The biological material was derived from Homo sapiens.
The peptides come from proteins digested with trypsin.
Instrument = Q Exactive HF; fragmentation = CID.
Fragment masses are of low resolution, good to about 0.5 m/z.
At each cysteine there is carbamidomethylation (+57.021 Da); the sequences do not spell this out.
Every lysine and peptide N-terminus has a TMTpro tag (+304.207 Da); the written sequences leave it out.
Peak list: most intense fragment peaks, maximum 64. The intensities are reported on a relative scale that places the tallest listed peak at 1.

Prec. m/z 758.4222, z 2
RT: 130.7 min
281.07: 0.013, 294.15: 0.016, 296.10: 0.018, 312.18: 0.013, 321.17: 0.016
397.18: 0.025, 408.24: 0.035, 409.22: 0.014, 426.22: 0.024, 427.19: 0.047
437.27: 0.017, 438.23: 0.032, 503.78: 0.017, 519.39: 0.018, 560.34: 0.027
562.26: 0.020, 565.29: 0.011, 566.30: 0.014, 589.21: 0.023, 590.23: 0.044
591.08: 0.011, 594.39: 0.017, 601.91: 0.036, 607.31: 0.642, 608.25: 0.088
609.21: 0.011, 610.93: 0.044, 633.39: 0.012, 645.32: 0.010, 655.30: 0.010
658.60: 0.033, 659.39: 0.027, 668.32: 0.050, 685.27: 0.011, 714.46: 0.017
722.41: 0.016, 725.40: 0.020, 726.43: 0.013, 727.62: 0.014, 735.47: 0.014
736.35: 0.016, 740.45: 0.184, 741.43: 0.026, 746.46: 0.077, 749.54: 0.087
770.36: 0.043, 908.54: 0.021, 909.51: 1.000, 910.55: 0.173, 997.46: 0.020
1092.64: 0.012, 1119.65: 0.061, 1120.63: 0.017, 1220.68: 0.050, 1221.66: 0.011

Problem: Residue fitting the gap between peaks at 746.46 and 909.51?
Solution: That is a gap of 163.05, so it matches tyrosine (Y) (residue mass 163.06).

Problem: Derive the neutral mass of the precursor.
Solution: 1514.830 Da, i.e. (m/z − 1.00728) × 2.

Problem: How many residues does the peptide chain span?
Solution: It contains 10 residues.

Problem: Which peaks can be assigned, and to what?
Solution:
mz,ion
397.18,y3 +TNY
607.31,y5 +PL
770.36,y6 +Y
997.46,y8 +NL
746.46,b4
909.51,b5 +Y
1119.65,b7 +PL
1220.68,b8 +T
589.21,y5-H2O
590.23,y5-NH3
749.54,precursor-H2O^2
591.08,y5-NH3 isotope
608.25,y5 isotope
910.55,b5 isotope
1120.63,b7 isotope
1221.66,b8 isotope

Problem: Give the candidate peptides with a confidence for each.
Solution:
  TINLYPLTNY | 99%

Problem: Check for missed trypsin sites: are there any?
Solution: It has none.